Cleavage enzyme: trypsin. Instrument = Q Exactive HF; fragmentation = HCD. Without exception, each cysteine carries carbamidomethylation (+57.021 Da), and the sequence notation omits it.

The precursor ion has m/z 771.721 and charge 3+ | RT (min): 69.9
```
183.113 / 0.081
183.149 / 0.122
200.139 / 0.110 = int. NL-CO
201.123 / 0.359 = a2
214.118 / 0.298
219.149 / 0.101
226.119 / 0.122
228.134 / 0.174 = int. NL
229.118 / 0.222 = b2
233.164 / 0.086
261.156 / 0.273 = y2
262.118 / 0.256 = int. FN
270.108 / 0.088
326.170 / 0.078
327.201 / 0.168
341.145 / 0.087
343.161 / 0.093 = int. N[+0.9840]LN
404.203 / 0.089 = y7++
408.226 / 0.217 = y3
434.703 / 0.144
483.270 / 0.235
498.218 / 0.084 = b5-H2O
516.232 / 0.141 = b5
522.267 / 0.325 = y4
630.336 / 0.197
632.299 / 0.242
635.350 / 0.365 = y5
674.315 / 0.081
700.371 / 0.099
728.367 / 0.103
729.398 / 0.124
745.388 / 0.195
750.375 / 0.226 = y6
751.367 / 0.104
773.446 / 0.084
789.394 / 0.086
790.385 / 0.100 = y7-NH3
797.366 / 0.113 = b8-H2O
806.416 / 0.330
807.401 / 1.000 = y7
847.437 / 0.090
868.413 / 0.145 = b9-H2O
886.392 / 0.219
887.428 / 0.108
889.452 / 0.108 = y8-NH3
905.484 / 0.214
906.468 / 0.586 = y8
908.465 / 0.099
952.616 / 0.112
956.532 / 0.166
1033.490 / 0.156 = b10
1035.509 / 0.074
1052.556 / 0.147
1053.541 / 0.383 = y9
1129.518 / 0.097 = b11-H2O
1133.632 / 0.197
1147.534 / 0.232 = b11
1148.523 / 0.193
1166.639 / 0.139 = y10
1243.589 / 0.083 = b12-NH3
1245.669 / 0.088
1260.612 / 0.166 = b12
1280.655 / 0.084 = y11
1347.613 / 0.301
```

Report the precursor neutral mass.
A neutral mass of 2312.141 Da follows from (m/z − 1.00728) × 3.

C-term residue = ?
K = lysine.

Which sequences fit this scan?
VEGTEPTTAFNLFVGN[+0.9840]LNFNK (prob. 0.98)

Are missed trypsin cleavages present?
None present.